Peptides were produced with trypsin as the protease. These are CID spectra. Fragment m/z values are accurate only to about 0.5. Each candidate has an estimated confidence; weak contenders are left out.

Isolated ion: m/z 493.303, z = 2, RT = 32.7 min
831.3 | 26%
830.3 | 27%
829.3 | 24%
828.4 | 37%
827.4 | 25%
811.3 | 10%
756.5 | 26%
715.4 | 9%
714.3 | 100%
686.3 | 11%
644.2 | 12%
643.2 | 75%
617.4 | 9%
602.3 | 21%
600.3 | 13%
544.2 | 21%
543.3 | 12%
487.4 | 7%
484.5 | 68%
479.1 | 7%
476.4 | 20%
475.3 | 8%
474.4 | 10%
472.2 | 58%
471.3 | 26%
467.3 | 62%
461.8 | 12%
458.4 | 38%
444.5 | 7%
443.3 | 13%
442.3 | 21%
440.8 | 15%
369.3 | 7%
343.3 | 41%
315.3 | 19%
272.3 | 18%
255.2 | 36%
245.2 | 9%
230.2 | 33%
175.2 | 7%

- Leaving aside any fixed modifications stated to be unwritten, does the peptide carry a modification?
  Reportable modification: yes; a TMT 6/10/11-plex tag on the N-terminus.

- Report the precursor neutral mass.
  With 1.00728 as the proton mass, (m/z − 1.00728) × 2 = 984.591 Da.

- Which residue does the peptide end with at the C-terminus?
  Residue: arginine (R).

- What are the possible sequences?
  (tmt)-IVTGNPR
Posterior probability: 98%
Alternative assignments: none found

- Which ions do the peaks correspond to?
  175.2 = y1 | 272.3 = y2 | 315.3 = a1 | 343.3 = b1 | 369.3 = y3-NH3 | 442.3 = b2 | 484.5 = precursor-H2O(2+) | 543.3 = b3 | 544.2 = y5 | 600.3 = b4 | 643.2 = y6 | 644.2 = y6 13C | 714.3 = b5 | 715.4 = b5 13C | 811.3 = b6